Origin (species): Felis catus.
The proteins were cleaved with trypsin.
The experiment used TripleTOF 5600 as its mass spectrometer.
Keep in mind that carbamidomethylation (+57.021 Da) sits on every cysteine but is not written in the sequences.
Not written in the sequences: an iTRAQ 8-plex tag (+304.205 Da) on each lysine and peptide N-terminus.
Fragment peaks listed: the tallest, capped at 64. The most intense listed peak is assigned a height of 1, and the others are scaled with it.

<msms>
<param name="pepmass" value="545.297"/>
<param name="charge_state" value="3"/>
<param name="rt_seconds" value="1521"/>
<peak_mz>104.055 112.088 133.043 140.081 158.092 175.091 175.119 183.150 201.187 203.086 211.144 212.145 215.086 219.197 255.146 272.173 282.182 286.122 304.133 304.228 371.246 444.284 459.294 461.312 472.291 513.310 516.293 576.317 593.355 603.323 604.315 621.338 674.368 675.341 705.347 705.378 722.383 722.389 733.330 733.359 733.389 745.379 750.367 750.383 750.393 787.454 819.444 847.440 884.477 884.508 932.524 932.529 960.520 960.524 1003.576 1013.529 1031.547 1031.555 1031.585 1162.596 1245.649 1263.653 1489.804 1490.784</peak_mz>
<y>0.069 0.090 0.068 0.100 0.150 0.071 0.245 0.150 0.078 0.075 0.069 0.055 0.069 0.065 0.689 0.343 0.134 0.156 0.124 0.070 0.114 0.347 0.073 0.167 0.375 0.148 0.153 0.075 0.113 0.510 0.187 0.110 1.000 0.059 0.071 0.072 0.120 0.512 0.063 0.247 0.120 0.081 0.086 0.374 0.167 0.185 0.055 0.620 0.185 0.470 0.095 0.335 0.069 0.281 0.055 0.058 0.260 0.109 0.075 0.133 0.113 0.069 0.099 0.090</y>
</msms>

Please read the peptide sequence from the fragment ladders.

At charge 3+, a precursor m/z of 545.297 gives a neutral mass of 1632.869 Da.

y ions, from the C-terminus, starting at water plus a proton (19.018):
y1 175.119: +156.101 = R
y2 272.173: +97.054 = P
y3 371.246: +99.073 = V
y4 472.291: +101.045 = T
y5 603.323: +131.032 = M
y6 674.368: +71.045 = A
y7 787.454: +113.086 = L/I
y8 884.508: +97.054 = P
From the last y ion up to MH+: 749.37 = an open gap

b ladder, read from the N-terminal end, beginning with a proton (1.007):
b1 461.312: +460.305 = R with the terminal +304.21
b2 621.338: +160.026 = C(+57.02)
b3 750.383: +129.045 = E
b4 847.440: +97.057 = P
b5 960.524: +113.084 = L/I
b6 1031.555: +71.031 = A
b7 1162.596: +131.041 = M
b8 1263.653: +101.057 = T
Step from the last b ion to MH+ less water: 352.21 = an open gap

So the match is RCEPIAMTVPR, and its mass works out to 1632.875 Da. The steps do not tell L from I, so the letters chosen there are not shown by the ladders.

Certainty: 99%
Identified fragments: 175.119: y1, 272.173: y2, 371.246: y3, 472.291: y4, 603.323: y5, 674.368: y6, 787.454: y7, 884.508: y8, 1013.529: y9, 461.312: b1, 621.338: b2, 750.383: b3, 847.440: b4, 960.524: b5, 1031.555: b6, 516.293: b6 2+, 1162.596: b7, 1263.653: b8, 158.092: y1-NH3, 255.146: y2-NH3, 604.315: b2-NH3, 733.359: b3-NH3, 1245.649: b8-H2O, 593.355: a2, 722.389: a3, 819.444: a4, 932.529: a5, 175.091: int. AM-CO, 183.150: int. PI-CO, 203.086: int. AM, 211.144: int. PI, 282.182: int. PIA, 286.122: int. AMT-H2O, 304.133: int. AMT, 104.055: immonium M, 112.088: immonium R-NH3, 133.043: immonium C(cam)